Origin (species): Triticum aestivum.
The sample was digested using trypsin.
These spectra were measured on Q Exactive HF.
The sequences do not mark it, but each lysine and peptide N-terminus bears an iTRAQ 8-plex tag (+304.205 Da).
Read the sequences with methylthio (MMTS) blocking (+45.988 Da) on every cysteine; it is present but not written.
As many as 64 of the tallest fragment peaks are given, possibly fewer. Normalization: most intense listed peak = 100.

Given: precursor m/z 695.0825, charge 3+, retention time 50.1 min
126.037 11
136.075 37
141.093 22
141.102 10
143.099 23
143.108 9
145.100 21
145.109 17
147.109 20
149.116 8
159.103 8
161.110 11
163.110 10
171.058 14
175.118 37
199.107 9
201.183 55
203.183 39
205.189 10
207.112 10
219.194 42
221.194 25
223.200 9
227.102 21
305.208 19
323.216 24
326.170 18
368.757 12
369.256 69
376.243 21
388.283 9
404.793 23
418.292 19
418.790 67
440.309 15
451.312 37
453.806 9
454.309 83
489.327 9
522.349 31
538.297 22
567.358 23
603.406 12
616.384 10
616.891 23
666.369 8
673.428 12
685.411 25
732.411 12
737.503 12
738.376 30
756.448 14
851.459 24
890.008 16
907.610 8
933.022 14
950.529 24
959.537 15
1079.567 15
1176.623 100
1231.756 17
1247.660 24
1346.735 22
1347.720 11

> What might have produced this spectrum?
KVAPEVIAEYTVR [0.99]

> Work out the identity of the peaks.
- imm(Y), 136.075
- y(1)+, 175.118
- PE-CO internal, 199.107
- PE internal, 227.102
- PEV internal, 326.170
- b(1)++, 369.256
- b(2)++, 418.790
- b(3)++, 454.309
- y(4)+, 538.297
- b(5)++, 567.358
- b(6)++, 616.891
- b(7)++, 673.428
- b(1)+, 737.503
- y(6)+, 738.376
- y(7)+, 851.459
- b(3)+, 907.610
- y(8)+, 950.529
- y(9)+, 1079.567
- y(10)+, 1176.623
- y(11)+, 1247.660
- y(12)+, 1346.735

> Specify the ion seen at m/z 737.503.
Ion b(1)+ is the peak at m/z 737.503: the first residue (K), charge 1+.